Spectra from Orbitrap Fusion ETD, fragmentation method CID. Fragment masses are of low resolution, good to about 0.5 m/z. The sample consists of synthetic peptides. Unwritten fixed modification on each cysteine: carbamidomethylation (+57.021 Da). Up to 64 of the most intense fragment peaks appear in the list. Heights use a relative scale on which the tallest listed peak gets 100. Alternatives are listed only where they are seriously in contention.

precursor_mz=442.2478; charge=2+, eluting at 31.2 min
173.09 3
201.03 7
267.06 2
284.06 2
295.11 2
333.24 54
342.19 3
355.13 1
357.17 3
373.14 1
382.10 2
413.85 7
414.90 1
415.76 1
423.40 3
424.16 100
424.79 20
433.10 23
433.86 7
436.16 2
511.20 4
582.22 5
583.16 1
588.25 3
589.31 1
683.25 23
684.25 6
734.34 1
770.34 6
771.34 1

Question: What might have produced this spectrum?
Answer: ISTAEILH
Confidence: near certain, 99%
Alternative assignments: none close

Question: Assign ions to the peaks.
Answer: y4 = 511.20 | y5 = 582.22 | y6 = 683.25 | y6^2 = 342.19 | y7 = 770.34 | b2 = 201.03 | b4 = 373.14 | y6-18^2 = 333.24 | b3-18 = 284.06 | b4-18 = 355.13 | a2 = 173.09 | prec-18^2 = 433.10 | y5+i = 583.16 | y6+i = 684.25 | y7+i = 771.34

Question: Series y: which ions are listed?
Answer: y4, y5, y6 and y7.

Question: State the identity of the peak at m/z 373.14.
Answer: m/z: 373.14 | Ion: b4 | Description: the first 4 residues (ISTA), charge 1+

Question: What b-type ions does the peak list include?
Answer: b2 and b4.